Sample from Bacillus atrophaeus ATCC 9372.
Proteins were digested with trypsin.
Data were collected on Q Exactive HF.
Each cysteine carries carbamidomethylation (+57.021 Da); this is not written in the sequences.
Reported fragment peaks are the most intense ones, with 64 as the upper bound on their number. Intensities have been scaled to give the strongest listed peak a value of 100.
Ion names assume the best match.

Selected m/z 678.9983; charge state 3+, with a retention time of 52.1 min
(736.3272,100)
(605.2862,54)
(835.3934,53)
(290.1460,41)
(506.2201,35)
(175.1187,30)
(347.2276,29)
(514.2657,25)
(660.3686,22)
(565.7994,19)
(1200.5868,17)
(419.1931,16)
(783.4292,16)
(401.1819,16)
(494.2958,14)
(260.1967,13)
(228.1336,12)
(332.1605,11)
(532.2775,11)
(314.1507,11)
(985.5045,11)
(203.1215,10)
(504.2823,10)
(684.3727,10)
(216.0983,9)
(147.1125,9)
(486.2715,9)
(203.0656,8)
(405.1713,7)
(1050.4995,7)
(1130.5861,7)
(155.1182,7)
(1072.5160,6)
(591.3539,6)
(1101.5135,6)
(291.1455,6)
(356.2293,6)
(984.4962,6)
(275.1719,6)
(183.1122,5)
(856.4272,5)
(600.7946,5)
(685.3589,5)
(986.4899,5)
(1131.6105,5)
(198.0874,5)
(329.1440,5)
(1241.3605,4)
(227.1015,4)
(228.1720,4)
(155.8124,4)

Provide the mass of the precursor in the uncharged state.
2033.973 Da, where the mass equals 3 times (m/z − 1.00728).

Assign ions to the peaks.
175.1187 (y1), 290.1460 (y2), 405.1713 (y3), 506.2201 (y4), 605.2862 (y5), 736.3272 (y6), 835.3934 (y7), 1050.4995 (y9), 228.1720 (b2), 356.2293 (b3), 684.3727 (b6), 783.4292 (b7), 985.5045 (b9), 1072.5160 (b10), 1200.5868 (b11), 600.7946 (b11²⁺), 198.0874 (int. SQ-H2O), 203.0656 (int. SD), 216.0983 (int. SQ), 228.1336 (int. QV), 314.1507 (int. MVT-H2O), 329.1440 (int. VND), 332.1605 (int. MVT)

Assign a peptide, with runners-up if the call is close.
* VKQVNDVSDSQVMVTDDR 99%

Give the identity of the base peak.
Peak at m/z 736.3272, assigned y6: the last 6 residues (MVTDDR), charge 1+.

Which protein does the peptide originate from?
Spore cortex protein (BATR1942_11680, A0ABM5LZT9), residues 135 to 152.

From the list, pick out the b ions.
b2, b3, b6, b7, b9, b10 and b11.

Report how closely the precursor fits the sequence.
The calculated m/z equals 678.9969; accordingly, the error equals +2.1 ppm.